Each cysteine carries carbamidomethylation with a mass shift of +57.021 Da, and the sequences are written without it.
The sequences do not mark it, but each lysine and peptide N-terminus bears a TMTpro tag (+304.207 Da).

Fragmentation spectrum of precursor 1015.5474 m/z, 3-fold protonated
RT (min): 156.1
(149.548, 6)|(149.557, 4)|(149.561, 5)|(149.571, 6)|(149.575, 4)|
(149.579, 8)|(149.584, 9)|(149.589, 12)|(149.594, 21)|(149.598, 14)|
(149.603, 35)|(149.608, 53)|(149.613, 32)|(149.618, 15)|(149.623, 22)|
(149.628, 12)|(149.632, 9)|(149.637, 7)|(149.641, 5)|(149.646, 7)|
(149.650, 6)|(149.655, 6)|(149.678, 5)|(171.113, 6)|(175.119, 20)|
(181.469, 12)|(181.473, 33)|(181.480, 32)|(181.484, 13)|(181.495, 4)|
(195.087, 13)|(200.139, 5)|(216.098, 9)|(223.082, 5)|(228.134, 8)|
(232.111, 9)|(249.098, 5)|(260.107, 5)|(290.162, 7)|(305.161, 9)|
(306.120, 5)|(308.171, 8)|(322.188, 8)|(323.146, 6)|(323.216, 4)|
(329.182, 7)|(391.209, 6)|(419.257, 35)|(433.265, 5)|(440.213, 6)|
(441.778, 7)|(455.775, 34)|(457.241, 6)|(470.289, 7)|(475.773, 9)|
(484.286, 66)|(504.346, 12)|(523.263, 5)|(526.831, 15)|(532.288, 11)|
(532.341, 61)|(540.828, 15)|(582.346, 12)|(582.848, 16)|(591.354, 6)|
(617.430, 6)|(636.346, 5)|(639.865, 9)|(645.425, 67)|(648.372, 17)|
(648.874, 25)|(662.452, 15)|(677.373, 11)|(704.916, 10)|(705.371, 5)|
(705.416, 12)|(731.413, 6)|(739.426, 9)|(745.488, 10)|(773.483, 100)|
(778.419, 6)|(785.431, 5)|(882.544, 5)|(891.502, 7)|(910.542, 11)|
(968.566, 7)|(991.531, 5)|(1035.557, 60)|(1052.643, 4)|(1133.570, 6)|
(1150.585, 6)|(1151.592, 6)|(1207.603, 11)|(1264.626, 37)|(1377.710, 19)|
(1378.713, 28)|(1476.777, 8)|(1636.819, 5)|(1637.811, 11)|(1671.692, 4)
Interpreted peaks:
mz,ion
175.119,y1 +R
322.188,y2 +F
677.373,y6
778.419,y7 +T
891.502,y8 +L
1035.557,y10 +GS
1150.585,y11 +D
1207.603,y12 +G
1264.626,y13 +G
1377.710,y14 +I
1476.777,y15 +V
1636.819,y16 +C
419.257,b1 +N
532.341,b2 +L
645.425,b3 +L
773.483,b4 +Q
910.542,b5 +H
455.775,b5(2+)
484.286,b6(2+) +G
540.828,b7(2+) +I
591.354,b8(2+) +T
648.372,b9(2+) +N
704.916,b10(2+) +L
305.161,y2-17
532.288,y4-17
475.773,b6-17(2+)
582.346,b8-18(2+)
639.865,b9-17(2+)
504.346,a2
617.430,a3
745.488,a4
882.544,a5
171.113,internal GI
195.087,internal HG
200.139,internal NL-28
216.098,internal TN
228.134,internal NL
232.111,internal CV-28
260.107,internal CV
308.171,internal HGI
323.146,internal QHG
329.182,internal ITN
582.848,b8-18(2+) 13C
648.874,b9(2+) 13C
705.416,b10(2+) 13C
1151.592,y11 13C
1378.713,y14 13C
Best hit: NLLQHGITNLCVIGGDGSLTGANIFR
Conf.: 0.99
Calculated mass: 3043.6198 Da | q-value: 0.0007 | Protein match: ATP-dependent 6-phosphofructokinase, liver type (Pfkl, P12382) | Location: 104-129 | Taxon: Mus musculus | Specificity: one end was not made by the enzyme | Residues the ladder does not order: G17-S18, G21-I24

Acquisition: The study's record names Homo sapiens and Mus musculus. Conditions of this sample: run type: fraction series; material: hippocampus; tmt channels: wild type and Crbn knockout mice (4 each); fraction: 10. Proteins were cut into peptides with trypsin. Spectra from Orbitrap Eclipse, fragmentation method HCD.